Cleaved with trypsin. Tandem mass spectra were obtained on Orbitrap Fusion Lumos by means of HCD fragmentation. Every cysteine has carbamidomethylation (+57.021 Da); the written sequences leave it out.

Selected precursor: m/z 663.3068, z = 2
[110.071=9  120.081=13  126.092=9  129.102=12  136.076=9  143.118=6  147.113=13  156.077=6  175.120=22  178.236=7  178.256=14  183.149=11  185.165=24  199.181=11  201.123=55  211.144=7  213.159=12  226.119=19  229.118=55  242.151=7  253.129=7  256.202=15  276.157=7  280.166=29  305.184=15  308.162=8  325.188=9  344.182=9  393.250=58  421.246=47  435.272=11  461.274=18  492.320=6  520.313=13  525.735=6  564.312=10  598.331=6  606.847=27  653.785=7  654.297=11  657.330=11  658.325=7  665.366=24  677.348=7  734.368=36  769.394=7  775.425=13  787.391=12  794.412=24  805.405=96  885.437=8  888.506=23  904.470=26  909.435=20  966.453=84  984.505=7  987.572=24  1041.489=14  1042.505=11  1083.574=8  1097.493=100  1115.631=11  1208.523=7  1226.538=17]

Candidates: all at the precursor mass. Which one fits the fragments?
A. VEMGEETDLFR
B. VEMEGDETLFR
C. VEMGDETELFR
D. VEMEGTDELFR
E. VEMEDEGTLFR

C, that is, VEMGDETELFR.

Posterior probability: 99%
Matched peaks:
120.081	imm F
175.120	y1
201.123	a2
229.118	b2
344.182	internal TEL
435.272	y3
564.312	y4
654.297	p-18^2
665.366	y5
794.412	y6
909.435	y7
966.453	y8
1097.493	y9
1208.523	y10-18
1226.538	y10